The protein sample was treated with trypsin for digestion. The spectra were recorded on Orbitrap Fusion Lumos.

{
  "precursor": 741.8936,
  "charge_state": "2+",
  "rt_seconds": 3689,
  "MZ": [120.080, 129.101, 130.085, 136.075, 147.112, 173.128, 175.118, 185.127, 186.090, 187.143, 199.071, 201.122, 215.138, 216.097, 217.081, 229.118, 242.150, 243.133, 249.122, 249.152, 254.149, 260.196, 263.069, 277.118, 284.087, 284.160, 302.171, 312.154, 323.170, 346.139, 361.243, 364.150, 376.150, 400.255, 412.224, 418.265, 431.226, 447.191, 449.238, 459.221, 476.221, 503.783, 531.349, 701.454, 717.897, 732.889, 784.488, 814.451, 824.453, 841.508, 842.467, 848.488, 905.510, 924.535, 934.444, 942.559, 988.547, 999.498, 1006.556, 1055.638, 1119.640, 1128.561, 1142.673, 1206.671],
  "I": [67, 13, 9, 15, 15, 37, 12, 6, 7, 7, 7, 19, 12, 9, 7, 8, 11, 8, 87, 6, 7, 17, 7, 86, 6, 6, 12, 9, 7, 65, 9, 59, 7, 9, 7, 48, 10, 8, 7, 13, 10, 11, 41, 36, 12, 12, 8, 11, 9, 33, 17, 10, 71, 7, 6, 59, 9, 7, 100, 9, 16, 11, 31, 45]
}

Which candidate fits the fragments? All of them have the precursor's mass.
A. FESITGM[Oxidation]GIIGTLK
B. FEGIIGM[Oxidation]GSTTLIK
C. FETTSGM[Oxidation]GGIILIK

FESITGM[Oxidation]GIIGTLK, candidate A. Counting the matched b and y ions gives 14 for A, 4 for B and 4 for C.

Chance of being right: 0.99
Peak assignments: 120.08 (F immonium), 129.10 (y1-H2O), 130.09 (y1-NH3), 147.11 (y1), 173.13 (SI-CO internal), 187.14 (IT-CO internal), 199.07 (ES-H2O internal), 201.12 (SI internal), 215.14 (IT internal), 217.08 (ES internal), 249.12 (a2), 260.20 (y2), 277.12 (b2), 284.16 (SIT-H2O internal), 302.17 (SIT internal), 346.14 (b3-H2O), 361.24 (y3), 364.15 (b3), 400.26 (y4-H2O), 418.27 (y4), 459.22 (b4-H2O), 503.78 (y10^2), 531.35 (y5), 701.45 (y7), 732.89 (precursor-H2O^2), 784.49 (y8-CH4SO), 841.51 (y9-CH4SO), 848.49 (y8), 905.51 (y9), 942.56 (y10-CH4SO), 988.55 (y10-H2O), 1006.56 (y10), 1055.64 (y11-CH4SO), 1119.64 (y11), 1142.67 (y12-CH4SO), 1206.67 (y12)